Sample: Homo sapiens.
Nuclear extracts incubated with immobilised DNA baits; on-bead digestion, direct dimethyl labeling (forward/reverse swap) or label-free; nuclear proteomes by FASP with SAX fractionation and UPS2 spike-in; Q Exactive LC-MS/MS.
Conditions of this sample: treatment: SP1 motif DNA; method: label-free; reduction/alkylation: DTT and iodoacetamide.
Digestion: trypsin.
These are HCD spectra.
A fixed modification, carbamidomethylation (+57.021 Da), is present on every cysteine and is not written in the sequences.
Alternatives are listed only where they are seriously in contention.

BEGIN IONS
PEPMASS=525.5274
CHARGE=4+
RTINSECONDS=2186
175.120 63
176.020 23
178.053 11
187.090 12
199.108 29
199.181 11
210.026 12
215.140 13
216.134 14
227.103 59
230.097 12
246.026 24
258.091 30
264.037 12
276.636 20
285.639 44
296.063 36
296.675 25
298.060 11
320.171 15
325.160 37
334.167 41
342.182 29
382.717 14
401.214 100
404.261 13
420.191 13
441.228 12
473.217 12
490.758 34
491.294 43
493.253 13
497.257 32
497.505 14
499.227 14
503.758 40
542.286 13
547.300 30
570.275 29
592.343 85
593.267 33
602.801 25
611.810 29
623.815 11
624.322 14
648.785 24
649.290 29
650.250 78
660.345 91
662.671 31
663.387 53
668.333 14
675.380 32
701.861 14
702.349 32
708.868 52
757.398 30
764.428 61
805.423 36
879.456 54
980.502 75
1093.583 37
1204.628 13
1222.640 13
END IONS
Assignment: IPCKSPPPELTDTATSTKR (99%)
Modified residues: only the fixed ones | Monoisotopic mass: 2098.0729 Da | Bonds covered: 14 of 18 | Source protein: Proliferation marker protein Ki-67 (MKI67, P46013) | Species: Homo sapiens | Neutral mass: 2098.080 Da | Order taken from the database: P2-S5, T17-K18
Ion assignments:
y(1): 175.120
y(3): 404.261
y(4): 491.294
y(5): 592.343
y(5)++: 296.675
y(6): 663.387
y(7): 764.428
y(7)++: 382.717
y(8): 879.456
y(9): 980.502
y(9)++: 490.758
y(10): 1093.583
y(10)++: 547.300
y(11): 1222.640
y(11)++: 611.810
y(12)++: 660.345
y(13)++: 708.868
y(14)++: 757.398
y(18)+++: 662.671
y(18)++++: 497.257
b(6)++: 342.182
b(9)++: 503.758
b(12)++: 668.333
y(11)-H2O: 1204.628
int(PE-CO): 199.108
int(LT): 215.140
int(KS): 216.134
int(PE): 227.103
int(PC-CO): 230.097
int(PC): 258.091
int(PCKS): 473.217
int(PCKSP): 570.275
y(18)++++ iso1: 497.505